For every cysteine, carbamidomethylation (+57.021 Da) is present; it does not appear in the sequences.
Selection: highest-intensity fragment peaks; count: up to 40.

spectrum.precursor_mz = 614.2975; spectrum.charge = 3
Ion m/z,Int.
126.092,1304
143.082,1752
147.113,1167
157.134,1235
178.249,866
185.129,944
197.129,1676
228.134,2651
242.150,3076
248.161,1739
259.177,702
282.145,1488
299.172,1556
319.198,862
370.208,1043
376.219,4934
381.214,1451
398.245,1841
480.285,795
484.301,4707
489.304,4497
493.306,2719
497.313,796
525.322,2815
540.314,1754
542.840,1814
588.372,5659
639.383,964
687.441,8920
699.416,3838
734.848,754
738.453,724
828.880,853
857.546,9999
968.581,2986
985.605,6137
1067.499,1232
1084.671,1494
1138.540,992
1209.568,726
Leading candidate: LAGMTGTAATEEEEFRK [probable, 90%]
Calculated monoisotopic mass: 1839.8673 Da; Precursor mass error: +1.8 ppm; Share of listed intensity explained: 12%; Bonds covered: 7 of 16; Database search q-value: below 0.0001; Observed mass: 1839.871 Da
Assignments: 147.113 (y1); 157.134 (a2); 185.129 (b2); 242.150 (b3); 734.848 (y13^2); 828.880 (y15^2); 1067.499 (y8); 1138.540 (y9); 1209.568 (y10)

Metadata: Sample from Moorella thermoacetica ATCC 39073. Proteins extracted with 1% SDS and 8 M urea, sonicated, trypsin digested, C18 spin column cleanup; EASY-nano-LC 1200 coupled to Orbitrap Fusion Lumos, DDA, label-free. The sample: strain: ATCC 39073. The protease used was trypsin. Acquired on Orbitrap Fusion Lumos with HCD.